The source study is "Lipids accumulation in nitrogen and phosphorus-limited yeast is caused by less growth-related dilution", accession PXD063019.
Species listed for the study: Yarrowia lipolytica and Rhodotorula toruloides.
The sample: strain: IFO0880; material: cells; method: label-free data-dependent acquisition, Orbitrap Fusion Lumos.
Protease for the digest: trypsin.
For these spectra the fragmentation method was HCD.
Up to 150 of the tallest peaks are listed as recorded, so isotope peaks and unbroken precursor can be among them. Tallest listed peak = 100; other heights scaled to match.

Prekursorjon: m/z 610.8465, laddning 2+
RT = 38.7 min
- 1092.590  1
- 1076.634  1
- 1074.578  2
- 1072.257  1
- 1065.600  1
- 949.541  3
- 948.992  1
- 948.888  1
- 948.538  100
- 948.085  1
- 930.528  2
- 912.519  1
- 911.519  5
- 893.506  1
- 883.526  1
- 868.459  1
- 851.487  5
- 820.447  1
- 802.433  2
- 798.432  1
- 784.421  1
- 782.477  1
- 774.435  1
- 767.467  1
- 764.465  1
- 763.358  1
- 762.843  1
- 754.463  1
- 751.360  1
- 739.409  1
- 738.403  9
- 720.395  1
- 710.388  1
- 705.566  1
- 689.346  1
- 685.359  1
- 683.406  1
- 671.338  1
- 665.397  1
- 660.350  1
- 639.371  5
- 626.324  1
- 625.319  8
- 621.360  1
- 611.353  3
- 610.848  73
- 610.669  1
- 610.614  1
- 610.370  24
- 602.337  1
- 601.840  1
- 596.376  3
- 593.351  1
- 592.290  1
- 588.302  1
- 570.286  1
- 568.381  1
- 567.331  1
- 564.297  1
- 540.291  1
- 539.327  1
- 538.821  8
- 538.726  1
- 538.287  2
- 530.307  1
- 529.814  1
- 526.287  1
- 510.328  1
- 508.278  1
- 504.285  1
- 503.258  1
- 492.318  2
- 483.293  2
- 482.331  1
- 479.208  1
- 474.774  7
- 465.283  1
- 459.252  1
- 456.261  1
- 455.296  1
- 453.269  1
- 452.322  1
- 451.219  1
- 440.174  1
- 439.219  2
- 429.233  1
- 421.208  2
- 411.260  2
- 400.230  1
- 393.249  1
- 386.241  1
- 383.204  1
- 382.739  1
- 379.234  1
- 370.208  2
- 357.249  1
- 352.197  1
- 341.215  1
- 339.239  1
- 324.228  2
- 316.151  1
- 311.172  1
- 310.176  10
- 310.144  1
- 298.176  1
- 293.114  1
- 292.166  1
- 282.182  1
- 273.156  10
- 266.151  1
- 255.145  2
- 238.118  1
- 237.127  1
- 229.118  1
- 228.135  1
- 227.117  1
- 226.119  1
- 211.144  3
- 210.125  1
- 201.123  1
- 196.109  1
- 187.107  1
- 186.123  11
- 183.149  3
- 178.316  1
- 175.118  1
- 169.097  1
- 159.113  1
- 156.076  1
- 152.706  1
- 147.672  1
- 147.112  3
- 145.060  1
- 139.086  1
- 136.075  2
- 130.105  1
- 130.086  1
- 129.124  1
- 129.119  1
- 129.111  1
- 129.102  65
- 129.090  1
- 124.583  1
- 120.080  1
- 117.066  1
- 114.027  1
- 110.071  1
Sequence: SGKPIISVEYK 0.99
Formula: C56H93N13O17 | Theoretical neutral mass: 1219.6812 Da | Precursor error: -2.3 ppm | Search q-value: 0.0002 | Precursor neutral mass: 1219.678 Da | Order taken from the database: none
Identified fragments:
  117.07 a2
  129.10 y1-18
  130.09 y1-17
  136.08 imm(Y)
  145.06 b2
  147.11 y1
  159.11 SV-28 internal
  169.10 SV-18 internal
  183.15 PI-28 internal
  186.12 GK internal
  187.11 SV internal
  201.12 IS internal
  211.14 PI internal
  229.12 VE internal
  255.15 b3-18
  273.16 b3
  292.17 y2-18
  293.11 EY internal
  310.18 y2
  316.15 SVE internal
  324.23 PII internal
  339.24 KPI internal
  352.20 b4-18
  370.21 b4
  382.74 b8-18^2+
  411.26 PIIS internal
  421.21 y3-18
  429.23 ISVE internal
  439.22 y3
  452.32 KPII internal
  455.30 a5
  456.26 b9^2+
  465.28 b5-18
  474.77 y8^2+
  483.29 b5
  510.33 PIISV internal
  529.81 y9-18^2+
  530.31 y9-17^2+
  538.29 y4
  538.82 y9^2+
  539.33 y9^2+ iso1
  567.33 y10^2+
  568.38 a6
  596.38 b6
  601.84 p-18^2+
  602.34 p-17^2+
  610.85 p^2+
  611.35 p^2+ iso1
  625.32 y5
  626.32 y5 iso1
  639.37 PIISVE internal
  665.40 b7-18
  683.41 b7
  720.40 y6-18
  738.40 y6
  739.41 y6 iso1
  764.47 b8-18
  782.48 b8
  851.49 y7
  883.53 a9
  893.51 b9-18
  911.52 b9
  912.52 b9 iso1
  930.53 y8-18
  948.54 y8
  949.54 y8 iso1
  1074.58 b10
  1076.63 y9